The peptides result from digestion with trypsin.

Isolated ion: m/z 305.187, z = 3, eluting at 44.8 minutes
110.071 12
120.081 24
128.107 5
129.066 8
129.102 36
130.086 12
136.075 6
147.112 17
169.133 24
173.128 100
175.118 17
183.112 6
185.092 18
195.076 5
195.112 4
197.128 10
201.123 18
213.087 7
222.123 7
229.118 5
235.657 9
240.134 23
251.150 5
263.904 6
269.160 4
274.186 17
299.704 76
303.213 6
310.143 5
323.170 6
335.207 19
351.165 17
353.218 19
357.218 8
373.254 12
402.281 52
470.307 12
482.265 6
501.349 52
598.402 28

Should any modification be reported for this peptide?
No.

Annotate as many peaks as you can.
129.102 is y1-H2O; 130.086 is y1-NH3; 147.112 is y1; 169.133 is PV-CO internal; 173.128 is a2; 183.112 is b2-H2O; 185.092 is DP-CO internal; 197.128 is PV internal; 201.123 is b2; 213.087 is DP internal; 229.118 is LD internal; 299.704 is y5²⁺; 303.213 is y2; 357.218 is y6²⁺; 402.281 is y3; 501.349 is y4; 598.402 is y5

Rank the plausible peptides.
#1 SLDPVVRK: 99%

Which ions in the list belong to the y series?
y1, y2, y3, y4, y5 and y6.

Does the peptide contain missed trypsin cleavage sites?
missed=1; after R7.